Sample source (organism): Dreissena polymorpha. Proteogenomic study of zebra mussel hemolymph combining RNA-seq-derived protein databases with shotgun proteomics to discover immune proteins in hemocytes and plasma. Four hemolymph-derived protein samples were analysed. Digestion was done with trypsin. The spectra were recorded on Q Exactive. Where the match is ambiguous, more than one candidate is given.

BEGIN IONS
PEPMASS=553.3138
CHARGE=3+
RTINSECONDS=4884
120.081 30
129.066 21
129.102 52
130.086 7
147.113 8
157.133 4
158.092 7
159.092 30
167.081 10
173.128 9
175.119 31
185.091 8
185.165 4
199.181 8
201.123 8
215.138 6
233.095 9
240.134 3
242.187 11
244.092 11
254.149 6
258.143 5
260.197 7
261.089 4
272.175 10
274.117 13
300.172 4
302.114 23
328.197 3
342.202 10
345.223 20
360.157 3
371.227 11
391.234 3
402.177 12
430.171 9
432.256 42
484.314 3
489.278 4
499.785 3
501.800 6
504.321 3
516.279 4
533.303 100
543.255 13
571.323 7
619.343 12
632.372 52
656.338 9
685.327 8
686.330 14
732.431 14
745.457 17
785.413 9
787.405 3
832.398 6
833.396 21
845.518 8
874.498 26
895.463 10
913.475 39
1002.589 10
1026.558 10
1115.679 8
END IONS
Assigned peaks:
129.066 → b2
158.092 → y1-NH3
159.092 → imm. W
173.128 → int(VT-CO)
175.119 → y1
201.123 → int(VT)
240.134 → int(KE-H2O)
242.187 → int(LK)
244.092 → b3
258.143 → int(KE)
272.175 → int(WI-CO)
274.117 → int(DW-CO)
300.172 → int(WI)
302.114 → int(DW)
328.197 → y3-NH3
342.202 → int(EIV)
345.223 → y3
371.227 → int(LKE)
402.177 → a4
430.171 → b4
432.256 → y4
484.314 → int(ILKE)
501.800 → y9 2+
516.279 → y5-NH3
533.303 → y5
543.255 → b5
632.372 → y6
656.338 → b6
745.457 → y7
874.498 → y8
895.463 → b8-H2O
913.475 → b8
1002.589 → y9
1026.558 → b9
1115.679 → y10
Match: GADWILKEIVTSGLR, probability 99%
Modified residues: none | Molecular formula: C75H124N20O22 | Theoretical neutral mass: 1656.9199 Da | Precursor error: -0.2 ppm | Share of listed intensity explained: 68% | Bond coverage: 12 of 14 | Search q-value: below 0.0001 | Source protein: NADH dehydrogenase [ubiquinone] flavoprotein 1, mitochondrial (DPMN_073525, A0A9D4BZA5) | Position in protein: 43-57 | Residues whose order the peaks leave open: G1-A2, G13-L14